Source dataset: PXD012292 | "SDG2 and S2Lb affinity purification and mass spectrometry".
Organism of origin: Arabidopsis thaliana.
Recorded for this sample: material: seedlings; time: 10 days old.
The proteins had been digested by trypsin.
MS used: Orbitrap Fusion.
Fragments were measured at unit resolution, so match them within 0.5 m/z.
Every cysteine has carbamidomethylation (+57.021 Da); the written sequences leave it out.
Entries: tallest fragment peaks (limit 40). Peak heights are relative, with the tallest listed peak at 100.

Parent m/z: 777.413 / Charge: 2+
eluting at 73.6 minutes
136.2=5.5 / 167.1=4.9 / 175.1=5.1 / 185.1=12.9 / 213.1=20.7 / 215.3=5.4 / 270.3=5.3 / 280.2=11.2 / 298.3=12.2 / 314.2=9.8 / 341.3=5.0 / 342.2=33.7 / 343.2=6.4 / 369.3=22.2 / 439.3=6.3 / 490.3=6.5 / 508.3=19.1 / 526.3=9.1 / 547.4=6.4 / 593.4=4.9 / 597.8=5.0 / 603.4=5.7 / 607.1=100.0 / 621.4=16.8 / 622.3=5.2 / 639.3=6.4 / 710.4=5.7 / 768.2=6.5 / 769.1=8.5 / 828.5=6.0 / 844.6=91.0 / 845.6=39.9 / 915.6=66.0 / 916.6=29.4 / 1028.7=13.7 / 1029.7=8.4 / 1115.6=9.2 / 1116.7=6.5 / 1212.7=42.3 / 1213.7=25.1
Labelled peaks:
175.1,y1 +R
547.4,y5
844.6,y8 +PSL
915.6,y9 +A
1028.7,y10 +I
1115.6,y11 +S
1212.7,y12 +P
607.1,y12++
213.1,b2 +(+26.02)-EG
342.2,b3 +E
439.3,b4 +P
526.3,b5 +S
639.3,b6 +I
710.4,b7 +A
215.3,y2-NH3
508.3,b5-H2O
621.4,b6-H2O
185.1,a2
314.2,a3
845.6,y8 isotope
916.6,y9 isotope
1029.7,y10 isotope
1116.7,y11 isotope
1213.7,y12 isotope
Peptide candidates:
  (+26.02)-EGEPSIAPSLTLTGR - 85%
  something else - 15%
Calculated mass: 1552.8097 Da
Intensity explained: 83%
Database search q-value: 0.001
Precursor neutral mass: 1552.811 Da
Stretches of unproven order: E1-G2, P8-L10, T11-G14